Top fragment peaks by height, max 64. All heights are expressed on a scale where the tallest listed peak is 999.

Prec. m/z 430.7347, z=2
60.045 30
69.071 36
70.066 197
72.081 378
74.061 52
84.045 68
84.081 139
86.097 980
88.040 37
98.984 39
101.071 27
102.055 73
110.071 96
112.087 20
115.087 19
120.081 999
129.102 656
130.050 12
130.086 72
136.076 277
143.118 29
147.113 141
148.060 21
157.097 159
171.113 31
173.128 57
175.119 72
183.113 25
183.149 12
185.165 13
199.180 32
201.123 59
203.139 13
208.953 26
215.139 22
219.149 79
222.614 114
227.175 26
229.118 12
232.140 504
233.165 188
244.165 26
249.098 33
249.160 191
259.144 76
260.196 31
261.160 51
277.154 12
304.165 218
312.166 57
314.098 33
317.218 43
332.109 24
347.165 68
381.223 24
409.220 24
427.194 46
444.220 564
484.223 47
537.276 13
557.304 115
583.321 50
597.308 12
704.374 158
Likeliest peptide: GVFLPDGR, probability 99%
Mods: none | Error: -0.4 ppm | Bonds covered: 6 of 7 | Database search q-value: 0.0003 | Organism: Giardia intestinalis | Stretches of unproven order: G1-V2
What each peak is: immonium P 70.066, immonium V 72.081, immonium L/I 86.097, immonium D 88.040, immonium R-NH3 112.087, immonium F 120.081, a2 129.102, b2 157.097, y1 175.119, y4++ 222.614, y2 232.140, internal FL-CO 233.165, internal FL 261.160, b3 304.165, y3 347.165, y4-NH3 427.194, y4 444.220, y5 557.304, y6 704.374

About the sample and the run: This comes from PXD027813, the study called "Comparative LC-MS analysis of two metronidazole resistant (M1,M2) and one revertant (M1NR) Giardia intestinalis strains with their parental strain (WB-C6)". Derived from Giardia lamblia ATCC 50803. Conditions of this sample: material: trophozoite cells; medium: TYI-S-33; strain: WB-C6; genotype: parental, metronidazole sensitive. Enzymatic digestion was performed using trypsin. Measured on Q Exactive Plus (HCD).